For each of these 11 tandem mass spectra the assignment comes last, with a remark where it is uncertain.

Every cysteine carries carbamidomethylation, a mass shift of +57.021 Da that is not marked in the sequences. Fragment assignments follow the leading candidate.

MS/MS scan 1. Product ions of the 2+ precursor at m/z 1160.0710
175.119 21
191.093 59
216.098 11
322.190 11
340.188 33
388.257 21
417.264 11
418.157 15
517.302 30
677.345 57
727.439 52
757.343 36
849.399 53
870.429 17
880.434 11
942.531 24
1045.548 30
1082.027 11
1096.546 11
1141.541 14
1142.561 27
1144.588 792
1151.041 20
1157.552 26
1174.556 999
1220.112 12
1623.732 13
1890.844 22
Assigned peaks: none
Peptide call: none found

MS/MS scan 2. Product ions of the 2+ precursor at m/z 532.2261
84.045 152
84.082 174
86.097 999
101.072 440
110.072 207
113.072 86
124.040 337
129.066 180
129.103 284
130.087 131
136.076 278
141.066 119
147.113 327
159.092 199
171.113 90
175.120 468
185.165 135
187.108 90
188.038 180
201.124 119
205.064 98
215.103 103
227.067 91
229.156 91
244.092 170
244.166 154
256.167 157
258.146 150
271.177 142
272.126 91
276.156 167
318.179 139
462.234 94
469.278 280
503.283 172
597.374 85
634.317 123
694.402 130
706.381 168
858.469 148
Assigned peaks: none
Peptide call: no reliable match

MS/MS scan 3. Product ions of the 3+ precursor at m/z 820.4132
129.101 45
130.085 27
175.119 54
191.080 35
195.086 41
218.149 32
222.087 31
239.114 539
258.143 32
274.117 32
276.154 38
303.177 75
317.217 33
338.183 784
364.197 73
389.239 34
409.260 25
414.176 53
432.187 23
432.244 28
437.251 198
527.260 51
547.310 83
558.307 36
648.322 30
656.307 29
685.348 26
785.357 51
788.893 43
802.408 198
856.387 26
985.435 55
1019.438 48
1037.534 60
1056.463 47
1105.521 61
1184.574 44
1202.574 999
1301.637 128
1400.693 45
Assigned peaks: none
Peptide call: not identified

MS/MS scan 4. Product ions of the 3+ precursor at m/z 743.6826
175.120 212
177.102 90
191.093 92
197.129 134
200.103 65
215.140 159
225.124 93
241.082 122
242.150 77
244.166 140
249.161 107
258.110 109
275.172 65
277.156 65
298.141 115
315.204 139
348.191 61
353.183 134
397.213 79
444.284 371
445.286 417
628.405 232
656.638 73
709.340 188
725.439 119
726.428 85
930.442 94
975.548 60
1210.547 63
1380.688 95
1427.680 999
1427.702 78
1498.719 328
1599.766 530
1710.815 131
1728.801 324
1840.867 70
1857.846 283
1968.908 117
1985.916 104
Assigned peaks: none
Peptide call: unidentified

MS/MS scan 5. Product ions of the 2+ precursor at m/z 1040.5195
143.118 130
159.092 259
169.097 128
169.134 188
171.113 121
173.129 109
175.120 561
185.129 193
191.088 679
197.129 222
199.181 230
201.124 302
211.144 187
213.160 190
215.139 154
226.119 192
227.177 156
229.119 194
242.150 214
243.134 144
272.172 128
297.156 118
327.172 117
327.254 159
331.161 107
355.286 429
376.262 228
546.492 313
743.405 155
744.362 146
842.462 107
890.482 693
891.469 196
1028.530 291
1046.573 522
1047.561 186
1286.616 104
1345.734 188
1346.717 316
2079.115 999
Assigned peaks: none
Peptide call: not identified

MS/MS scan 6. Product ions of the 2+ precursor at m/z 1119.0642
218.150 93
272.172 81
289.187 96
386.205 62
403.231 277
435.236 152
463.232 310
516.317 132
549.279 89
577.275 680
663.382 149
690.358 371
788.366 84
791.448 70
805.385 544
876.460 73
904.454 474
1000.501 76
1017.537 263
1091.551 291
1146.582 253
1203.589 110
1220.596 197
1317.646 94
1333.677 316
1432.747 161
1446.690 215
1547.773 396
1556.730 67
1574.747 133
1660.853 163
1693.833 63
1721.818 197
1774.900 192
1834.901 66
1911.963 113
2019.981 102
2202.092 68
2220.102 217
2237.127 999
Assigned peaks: none
Peptide call: no reliable match

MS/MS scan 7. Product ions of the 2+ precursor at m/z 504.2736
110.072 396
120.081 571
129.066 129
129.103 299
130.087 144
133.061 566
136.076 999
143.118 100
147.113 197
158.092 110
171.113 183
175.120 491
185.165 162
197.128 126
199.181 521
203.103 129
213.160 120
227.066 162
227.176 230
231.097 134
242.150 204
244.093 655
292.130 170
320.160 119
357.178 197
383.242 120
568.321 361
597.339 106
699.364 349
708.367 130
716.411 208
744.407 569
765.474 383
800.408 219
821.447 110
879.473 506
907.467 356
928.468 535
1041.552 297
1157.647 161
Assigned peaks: b2+ (129.066) | Y immonium (136.076) | y1-NH3+ (158.092) | y1+ (175.120) | b3+ (292.130) | y7+ (716.411) | y8+ (879.473)
Peptide call: GAYGLGRSAR
Reliability: tentative, 45%

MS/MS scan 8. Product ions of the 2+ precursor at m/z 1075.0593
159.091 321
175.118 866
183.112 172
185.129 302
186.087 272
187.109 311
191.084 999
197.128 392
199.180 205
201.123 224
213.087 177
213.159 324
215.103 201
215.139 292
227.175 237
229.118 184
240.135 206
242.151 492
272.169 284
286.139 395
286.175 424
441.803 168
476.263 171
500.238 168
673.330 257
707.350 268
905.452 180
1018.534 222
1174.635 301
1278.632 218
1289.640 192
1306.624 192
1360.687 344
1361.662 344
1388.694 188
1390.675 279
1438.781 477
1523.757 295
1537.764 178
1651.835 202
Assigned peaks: none
Peptide call: not identified

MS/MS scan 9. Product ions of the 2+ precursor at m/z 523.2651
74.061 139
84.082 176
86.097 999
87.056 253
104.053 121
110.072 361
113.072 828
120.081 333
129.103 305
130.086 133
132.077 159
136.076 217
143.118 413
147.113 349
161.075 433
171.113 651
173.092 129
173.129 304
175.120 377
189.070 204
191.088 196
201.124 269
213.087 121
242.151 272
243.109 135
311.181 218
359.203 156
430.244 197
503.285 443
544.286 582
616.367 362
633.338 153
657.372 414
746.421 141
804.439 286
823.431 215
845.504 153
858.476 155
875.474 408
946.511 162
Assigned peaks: none
Peptide call: not identified

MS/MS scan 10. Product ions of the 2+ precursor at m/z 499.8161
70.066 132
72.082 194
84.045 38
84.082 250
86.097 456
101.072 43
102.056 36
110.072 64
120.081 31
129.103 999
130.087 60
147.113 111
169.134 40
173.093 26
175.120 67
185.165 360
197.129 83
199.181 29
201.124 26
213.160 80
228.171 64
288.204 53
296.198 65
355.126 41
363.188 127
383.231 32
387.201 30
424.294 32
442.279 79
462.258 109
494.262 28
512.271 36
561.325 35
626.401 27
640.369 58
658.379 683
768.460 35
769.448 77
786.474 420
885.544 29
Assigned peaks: none
Peptide call: unidentified

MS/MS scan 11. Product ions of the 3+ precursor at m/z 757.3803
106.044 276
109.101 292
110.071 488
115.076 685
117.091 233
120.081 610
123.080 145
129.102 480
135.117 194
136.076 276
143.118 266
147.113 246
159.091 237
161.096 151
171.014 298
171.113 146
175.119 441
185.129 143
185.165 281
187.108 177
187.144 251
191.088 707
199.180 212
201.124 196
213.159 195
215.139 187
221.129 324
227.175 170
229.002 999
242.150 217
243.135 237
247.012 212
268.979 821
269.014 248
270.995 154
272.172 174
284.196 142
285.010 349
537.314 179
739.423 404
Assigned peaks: none
Peptide call: no peptide assigned

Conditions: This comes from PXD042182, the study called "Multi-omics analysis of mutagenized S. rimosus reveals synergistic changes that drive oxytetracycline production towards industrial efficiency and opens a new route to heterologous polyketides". Taxonomy: Streptomyces rimosus subsp. rimosus. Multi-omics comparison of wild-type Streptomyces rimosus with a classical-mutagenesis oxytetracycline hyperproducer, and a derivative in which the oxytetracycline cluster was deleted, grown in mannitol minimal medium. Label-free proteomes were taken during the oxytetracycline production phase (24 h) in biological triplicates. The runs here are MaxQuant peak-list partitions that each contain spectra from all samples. The digestion used trypsin. The instrument used was Q Exactive HF. Peaks come from MaxQuant's processed lists, in which most multiply charged fragments are given as 1+.